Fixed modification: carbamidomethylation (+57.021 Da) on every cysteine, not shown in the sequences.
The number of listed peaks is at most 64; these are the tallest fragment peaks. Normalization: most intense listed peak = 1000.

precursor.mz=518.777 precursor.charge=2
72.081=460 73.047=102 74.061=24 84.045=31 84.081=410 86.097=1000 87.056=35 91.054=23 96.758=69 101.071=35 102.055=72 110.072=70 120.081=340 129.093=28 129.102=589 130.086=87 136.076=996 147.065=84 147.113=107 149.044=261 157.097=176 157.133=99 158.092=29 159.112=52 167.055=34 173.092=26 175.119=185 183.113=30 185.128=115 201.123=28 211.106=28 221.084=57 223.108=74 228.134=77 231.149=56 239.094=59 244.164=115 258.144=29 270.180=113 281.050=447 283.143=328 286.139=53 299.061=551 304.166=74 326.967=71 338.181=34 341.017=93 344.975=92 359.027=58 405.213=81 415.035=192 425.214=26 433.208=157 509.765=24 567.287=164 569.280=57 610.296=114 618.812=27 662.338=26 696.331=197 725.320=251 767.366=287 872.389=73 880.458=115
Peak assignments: 175.12 (y1), 338.18 (y2), 567.29 (y4), 696.33 (y5), 767.37 (y6), 880.46 (y7), 157.10 (b2), 270.18 (b3), 158.09 (y1-NH3), 129.10 (a2), 509.77 (precursor-H2O^2), 157.13 (internal-LA-CO), 185.13 (internal-LA), 72.08 (immonium V), 74.06 (immonium T), 84.05 (immonium E-H2O), 86.10 (immonium L/I), 101.07 (immonium Q), 102.06 (immonium E), 136.08 (immonium Y)
Interpretation: GVLAETQYR
Certainty: secure, 99%
Monoisotopic mass: 1035.5349 Da
Intensity explained: 48%
Bond coverage: 6 of 8
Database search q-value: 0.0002
Source protein: mitogen-activated protein kinase kinase (TRIADDRAFT_21381, B3RN11)
Looks chimeric with: YFDNASYR (2+), giving 425.21 (y3), 610.30 (y5), 725.32 (y6), 872.39 (y7)

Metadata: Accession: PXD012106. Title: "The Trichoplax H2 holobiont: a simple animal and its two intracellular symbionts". Taxon: Trichoplax sp. H2. Sample details: material: whole animals. Digested with trypsin. Fragmentation by HCD; spectra measured on Q Exactive.